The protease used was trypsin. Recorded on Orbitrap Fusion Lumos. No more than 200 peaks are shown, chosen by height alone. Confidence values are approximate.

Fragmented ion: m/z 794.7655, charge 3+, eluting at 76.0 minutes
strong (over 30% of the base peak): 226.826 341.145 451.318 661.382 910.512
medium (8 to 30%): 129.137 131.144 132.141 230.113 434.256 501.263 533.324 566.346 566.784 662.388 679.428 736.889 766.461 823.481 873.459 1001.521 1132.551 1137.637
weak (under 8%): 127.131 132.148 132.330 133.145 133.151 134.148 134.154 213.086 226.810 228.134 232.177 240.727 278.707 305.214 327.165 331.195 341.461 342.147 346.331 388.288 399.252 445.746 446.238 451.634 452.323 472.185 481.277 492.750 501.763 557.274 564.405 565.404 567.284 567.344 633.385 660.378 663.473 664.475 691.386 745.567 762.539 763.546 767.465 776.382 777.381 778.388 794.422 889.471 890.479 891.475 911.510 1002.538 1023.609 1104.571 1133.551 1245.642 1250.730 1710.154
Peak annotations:
451.318 y1
566.346 y2
679.428 y3
766.461 y4
823.481 y5
910.512 y6
1137.637 y8
1250.730 y9
691.386 y10++
434.256 b1
533.324 b2
661.382 b3
873.459 b5
1001.521 b6
1132.551 b7
1245.642 b8
633.385 a3
1104.571 a7
213.086 int PD
228.134 int VQ
341.145 int QPD
472.185 int PDQM
305.214 intact tag
127.131 reporter ion
129.137 reporter ion
131.144 reporter ion
132.141 reporter ion
132.148 reporter ion
133.145 reporter ion
133.151 reporter ion
134.148 reporter ion
134.154 reporter ion
342.147 int QPD iso1
452.323 y1 iso1
567.344 y2 iso1
662.388 b3 iso1
767.465 y4 iso1
911.510 y6 iso1
1133.551 b7 iso1
Ranking: {"(+304.21)-EVQPDQMINISGSLDK(+304.21)": "99%"}
Calculated monoisotopic mass: 2381.2758 Da; Share of listed intensity explained: 67%; Neutral mass: 2381.275 Da; Order not shown by the fragments: P4-D5, N9-I10
Likely co-fragmented peptide: (+304.21)-DANGNILQDGDTVVVIK(+304.21) (3+), giving y2 564.405, y3 663.473, y4 762.539, b5 776.382, b6 889.471